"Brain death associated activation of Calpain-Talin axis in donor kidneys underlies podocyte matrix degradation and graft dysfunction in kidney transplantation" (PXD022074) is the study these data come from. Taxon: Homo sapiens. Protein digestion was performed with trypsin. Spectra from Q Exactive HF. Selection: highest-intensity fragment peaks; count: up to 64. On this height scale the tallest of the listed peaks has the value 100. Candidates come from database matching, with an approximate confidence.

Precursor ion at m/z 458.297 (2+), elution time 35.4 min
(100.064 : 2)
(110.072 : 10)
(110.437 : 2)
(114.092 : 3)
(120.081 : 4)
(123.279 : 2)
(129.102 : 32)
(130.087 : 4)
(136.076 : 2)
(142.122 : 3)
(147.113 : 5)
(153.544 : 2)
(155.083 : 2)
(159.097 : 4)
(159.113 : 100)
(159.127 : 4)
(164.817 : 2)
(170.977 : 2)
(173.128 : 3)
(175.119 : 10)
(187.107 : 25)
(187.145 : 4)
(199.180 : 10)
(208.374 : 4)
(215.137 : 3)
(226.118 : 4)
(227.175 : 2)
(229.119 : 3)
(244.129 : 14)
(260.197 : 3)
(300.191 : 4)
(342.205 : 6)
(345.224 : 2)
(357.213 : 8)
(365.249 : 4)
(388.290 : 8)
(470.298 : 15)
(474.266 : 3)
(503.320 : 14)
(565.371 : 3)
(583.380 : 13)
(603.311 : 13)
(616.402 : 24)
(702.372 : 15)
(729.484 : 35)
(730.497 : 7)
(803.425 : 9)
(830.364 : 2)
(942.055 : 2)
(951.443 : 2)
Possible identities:
- SVLLDKIK (0.99)
Modified residues: none | Molecular formula: C42H78N10O12 | Calculated monoisotopic mass: 914.5801 Da | Explained intensity: 67% | Bonds covered: 6 of 7 | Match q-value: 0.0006 | Species: Homo sapiens
Peak assignments:
(100.064 : 2) ?
(110.072 : 10) ?
(110.437 : 2) ?
(114.092 : 3) ?
(120.081 : 4) ?
(123.279 : 2) ?
(129.102 : 32) y1-H2O
(130.087 : 4) y1-NH3
(136.076 : 2) ?
(142.122 : 3) ?
(147.113 : 5) y1
(153.544 : 2) ?
(155.083 : 2) ?
(159.097 : 4) ?
(159.113 : 100) a2
(159.127 : 4) ?
(164.817 : 2) ?
(170.977 : 2) ?
(173.128 : 3) ?
(175.119 : 10) ?
(187.107 : 25) b2
(187.145 : 4) ?
(199.180 : 10) internal LL-CO
(208.374 : 4) ?
(215.137 : 3) ?
(226.118 : 4) ?
(227.175 : 2) internal LL
(229.119 : 3) internal LD
(244.129 : 14) internal DK
(260.197 : 3) y2
(300.191 : 4) b3
(342.205 : 6) ?
(345.224 : 2) ?
(357.213 : 8) internal LDK
(365.249 : 4) y6++
(388.290 : 8) y3
(470.298 : 15) internal LLDK
(474.266 : 3) ?
(503.320 : 14) y4
(565.371 : 3) ?
(583.380 : 13) ?
(603.311 : 13) ?
(616.402 : 24) y5
(702.372 : 15) ?
(729.484 : 35) y6
(730.497 : 7) ?
(803.425 : 9) ?
(830.364 : 2) ?
(942.055 : 2) ?
(951.443 : 2) ?
Probably co-isolated: LTVEEAVR (2+, m/z 458.76): 175.119 y1 | 215.137 b2 | 345.224 y3 | 474.266 y4 | 603.311 y5 | 702.372 y6 | 803.425 y7